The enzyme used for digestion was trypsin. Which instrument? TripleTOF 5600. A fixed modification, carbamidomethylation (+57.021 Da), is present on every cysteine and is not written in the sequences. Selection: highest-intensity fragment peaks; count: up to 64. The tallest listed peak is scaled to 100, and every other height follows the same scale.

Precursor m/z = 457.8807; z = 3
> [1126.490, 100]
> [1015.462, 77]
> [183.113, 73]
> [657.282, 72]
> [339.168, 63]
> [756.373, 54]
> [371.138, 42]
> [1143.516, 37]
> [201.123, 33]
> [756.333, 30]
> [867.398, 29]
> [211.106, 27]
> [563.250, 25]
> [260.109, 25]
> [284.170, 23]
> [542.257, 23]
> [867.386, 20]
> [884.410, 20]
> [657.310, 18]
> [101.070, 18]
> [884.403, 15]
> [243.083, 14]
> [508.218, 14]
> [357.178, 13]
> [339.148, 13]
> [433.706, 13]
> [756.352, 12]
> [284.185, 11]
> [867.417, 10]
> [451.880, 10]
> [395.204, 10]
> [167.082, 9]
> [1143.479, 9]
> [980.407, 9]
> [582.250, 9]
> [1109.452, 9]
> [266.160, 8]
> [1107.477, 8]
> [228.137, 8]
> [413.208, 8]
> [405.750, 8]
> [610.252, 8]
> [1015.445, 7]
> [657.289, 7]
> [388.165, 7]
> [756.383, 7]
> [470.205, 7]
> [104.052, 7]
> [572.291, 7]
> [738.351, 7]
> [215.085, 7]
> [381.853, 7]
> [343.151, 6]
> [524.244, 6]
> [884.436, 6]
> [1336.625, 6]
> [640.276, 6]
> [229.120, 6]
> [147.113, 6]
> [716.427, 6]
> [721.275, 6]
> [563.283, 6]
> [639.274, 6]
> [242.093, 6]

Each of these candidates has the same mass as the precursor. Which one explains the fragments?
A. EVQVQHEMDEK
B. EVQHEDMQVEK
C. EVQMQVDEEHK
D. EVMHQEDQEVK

C, that is, EVQMQVDEEHK.

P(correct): 99%
Fragment assignments: 101.070 immonium Q; 104.052 immonium M; 147.113 y1; 201.123 a2; 211.106 b2-H2O; 228.137 internal-VQ; 229.120 b2; 266.160 y2-H2O; 284.170 y2; 339.168 b3-H2O; 357.178 b3; 388.165 internal-QMQ; 395.204 y3-H2O; 413.208 y3; 433.706 y7-H2O²⁺; 451.880 precursor-H2O³⁺; 470.205 b4-H2O; 524.244 y4-H2O; 542.257 y4; 563.250 y9-H2O²⁺; 639.274 y5-H2O; 657.282 y5; 738.351 y6-H2O; 756.352 y6; 867.386 y7-NH3; 884.410 y7; 1015.445 y8; 1126.490 y9-NH3; 1143.516 y9